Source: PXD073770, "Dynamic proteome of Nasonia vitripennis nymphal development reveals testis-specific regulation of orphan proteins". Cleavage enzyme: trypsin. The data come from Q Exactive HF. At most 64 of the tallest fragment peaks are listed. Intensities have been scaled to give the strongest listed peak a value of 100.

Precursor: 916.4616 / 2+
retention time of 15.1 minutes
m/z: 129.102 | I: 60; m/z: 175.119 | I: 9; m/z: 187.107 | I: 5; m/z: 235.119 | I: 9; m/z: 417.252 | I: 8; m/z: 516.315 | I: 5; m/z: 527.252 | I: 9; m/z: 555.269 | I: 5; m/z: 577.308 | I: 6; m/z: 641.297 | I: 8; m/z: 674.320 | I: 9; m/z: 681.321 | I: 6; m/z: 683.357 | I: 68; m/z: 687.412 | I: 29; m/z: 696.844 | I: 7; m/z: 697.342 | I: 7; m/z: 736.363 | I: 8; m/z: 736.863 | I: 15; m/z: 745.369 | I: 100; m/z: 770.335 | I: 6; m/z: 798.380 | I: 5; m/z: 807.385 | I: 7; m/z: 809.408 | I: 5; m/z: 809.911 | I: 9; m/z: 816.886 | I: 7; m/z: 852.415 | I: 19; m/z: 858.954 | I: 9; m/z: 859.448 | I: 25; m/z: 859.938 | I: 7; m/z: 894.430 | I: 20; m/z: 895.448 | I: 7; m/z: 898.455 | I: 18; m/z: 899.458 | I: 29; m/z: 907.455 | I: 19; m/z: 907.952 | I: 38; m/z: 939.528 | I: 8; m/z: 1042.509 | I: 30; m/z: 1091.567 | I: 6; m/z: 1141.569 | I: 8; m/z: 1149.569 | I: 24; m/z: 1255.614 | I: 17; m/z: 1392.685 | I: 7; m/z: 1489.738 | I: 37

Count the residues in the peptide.
15 residues.

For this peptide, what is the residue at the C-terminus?
K (lysine).

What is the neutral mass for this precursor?
1830.909 Da, found by subtracting 1.00728 from the m/z and multiplying the difference by 2.

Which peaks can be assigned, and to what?
m/z 129.10: y1-H2O
m/z 187.11: a2
m/z 235.12: int. PH
m/z 417.25: y3
m/z 577.31: b5
m/z 674.32: b6-NH3
m/z 683.36: y5
m/z 696.84: y11²⁺
m/z 697.34: y11²⁺+i
m/z 736.36: y12-H2O²⁺
m/z 736.86: y12-NH3²⁺
m/z 745.37: y12²⁺
m/z 798.38: y6
m/z 809.41: y13²⁺
m/z 809.91: y13²⁺+i
m/z 858.95: y14²⁺
m/z 894.43: y7-NH3
m/z 907.46: precursor-H2O²⁺
m/z 907.95: precursor-NH3²⁺
m/z 1042.51: y8
m/z 1141.57: y9
m/z 1149.57: b10
m/z 1255.61: y10
m/z 1392.69: y11
m/z 1489.74: y12

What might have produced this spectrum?
DVKPHNVMIDHENRK [confident]

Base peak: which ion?
The ion y12²⁺ gives the peak at m/z 745.369; it corresponds to the last 12 residues (PHNVMIDHENRK), charge 2+.

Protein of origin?
Casein kinase II subunit alpha (A0A7M7QKY4), residues 154 to 168; the same sequence is also encoded elsewhere (other genes: 2).

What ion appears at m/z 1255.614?
The signal at m/z 1255.614 corresponds to y10, namely the last 10 residues (NVMIDHENRK), charge 1+.

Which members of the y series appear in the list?
y3, y5, y6, y8, y9, y10, y11, y12, y13 and y14.